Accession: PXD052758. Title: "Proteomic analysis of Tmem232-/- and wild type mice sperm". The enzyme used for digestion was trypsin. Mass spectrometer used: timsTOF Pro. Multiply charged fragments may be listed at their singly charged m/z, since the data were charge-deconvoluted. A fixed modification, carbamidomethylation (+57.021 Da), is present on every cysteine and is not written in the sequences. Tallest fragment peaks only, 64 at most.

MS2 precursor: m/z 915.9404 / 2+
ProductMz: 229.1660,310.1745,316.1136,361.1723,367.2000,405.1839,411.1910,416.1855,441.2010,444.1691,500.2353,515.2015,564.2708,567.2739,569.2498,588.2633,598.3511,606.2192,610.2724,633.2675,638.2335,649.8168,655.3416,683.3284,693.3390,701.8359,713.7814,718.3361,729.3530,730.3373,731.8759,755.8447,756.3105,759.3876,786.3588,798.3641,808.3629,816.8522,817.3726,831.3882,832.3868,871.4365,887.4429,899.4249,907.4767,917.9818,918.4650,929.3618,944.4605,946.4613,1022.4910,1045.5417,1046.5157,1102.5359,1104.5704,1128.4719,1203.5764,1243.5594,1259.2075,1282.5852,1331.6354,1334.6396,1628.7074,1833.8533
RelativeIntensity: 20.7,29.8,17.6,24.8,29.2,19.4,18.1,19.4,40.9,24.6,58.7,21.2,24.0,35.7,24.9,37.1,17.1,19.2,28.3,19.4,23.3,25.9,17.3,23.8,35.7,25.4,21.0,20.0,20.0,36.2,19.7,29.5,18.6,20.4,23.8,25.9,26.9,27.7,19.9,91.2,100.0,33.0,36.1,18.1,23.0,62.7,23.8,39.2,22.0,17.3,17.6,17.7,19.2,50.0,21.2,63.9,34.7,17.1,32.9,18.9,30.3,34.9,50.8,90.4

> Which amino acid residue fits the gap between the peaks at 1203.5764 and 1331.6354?
The residue matching the gap of 128.0590 is glutamine (Q), residue mass 128.0586.

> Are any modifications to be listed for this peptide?
No.

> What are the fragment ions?
310.1745 -> y2 +YK, 567.2739 -> y4 +EQ, 730.3373 -> y5 +Y, 831.3882 -> y6 +T, 944.4605 -> y7 +I, 1102.5359 -> y9 +GT, 1203.5764 -> y10 +T, 1331.6354 -> y11 +Q, 701.8359 -> y12^2 +A, 500.2353 -> b5, 729.3530 -> b7 +QT, 786.3588 -> b8 +G, 693.3390 -> y12-NH3^2, 1628.7074 -> y14-H2O, 411.1910 -> b4-H2O, 610.2724 -> b6-H2O, 316.1136 -> int(DEA), 444.1691 -> int(DEAQ)

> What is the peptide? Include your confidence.
ALDEAQTGTITYEQYK
Conf.: 99%

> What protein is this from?
Sperm flagellar protein 2 (Spef2, Q8C9J3), residues 1467 to 1482.

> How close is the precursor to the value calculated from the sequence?
We calculate m/z 915.9414, so the error is -1.1 ppm.